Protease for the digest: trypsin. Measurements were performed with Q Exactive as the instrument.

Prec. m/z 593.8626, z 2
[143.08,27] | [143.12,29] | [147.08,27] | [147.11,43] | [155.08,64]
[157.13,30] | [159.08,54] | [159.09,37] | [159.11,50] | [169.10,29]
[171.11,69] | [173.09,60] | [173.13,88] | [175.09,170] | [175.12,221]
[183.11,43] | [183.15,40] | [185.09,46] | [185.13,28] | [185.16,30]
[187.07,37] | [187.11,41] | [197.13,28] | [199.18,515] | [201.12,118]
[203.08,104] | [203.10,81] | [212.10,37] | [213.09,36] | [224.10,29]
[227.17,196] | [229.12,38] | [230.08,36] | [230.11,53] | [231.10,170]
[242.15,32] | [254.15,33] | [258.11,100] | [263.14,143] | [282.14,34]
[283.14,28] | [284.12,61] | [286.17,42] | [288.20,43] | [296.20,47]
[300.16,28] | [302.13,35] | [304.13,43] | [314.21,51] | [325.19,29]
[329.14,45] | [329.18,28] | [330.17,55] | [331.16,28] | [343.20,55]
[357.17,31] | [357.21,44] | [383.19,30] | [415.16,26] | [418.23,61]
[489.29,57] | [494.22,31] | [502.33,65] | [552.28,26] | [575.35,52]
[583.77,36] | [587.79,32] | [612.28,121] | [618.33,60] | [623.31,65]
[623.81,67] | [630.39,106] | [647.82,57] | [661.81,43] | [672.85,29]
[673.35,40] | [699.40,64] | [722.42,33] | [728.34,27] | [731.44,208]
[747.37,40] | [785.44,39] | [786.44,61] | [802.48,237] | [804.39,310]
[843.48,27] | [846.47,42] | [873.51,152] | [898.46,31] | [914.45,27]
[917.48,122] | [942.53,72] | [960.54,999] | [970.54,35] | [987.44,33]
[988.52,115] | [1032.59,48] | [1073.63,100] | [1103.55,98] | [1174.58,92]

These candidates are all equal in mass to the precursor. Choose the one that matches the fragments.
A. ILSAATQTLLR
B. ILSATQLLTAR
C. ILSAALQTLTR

(A)
For the b and y ions, the match counts are 11 for A, 7 for B and 8 for C.

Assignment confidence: near certain
Identified fragments:
960.54: y9
199.18: a2
802.48: y7
175.12: y1
731.44: y6
227.17: b2
873.51: y8
201.12: LS internal
630.39: y5
1073.63: y10
173.13: LS-CO internal
942.53: y9-H2O
502.33: y4
155.08: AT-H2O internal
173.09: AT internal
343.20: QTL internal
159.08: SA internal
230.11: TQ internal
314.21: b3
296.20: b3-H2O
288.20: y2
183.11: LS-H2O internal
785.44: y7-NH3
212.10: TQ-H2O internal
325.19: QTL-H2O internal
331.16: TQT internal
143.08: AA internal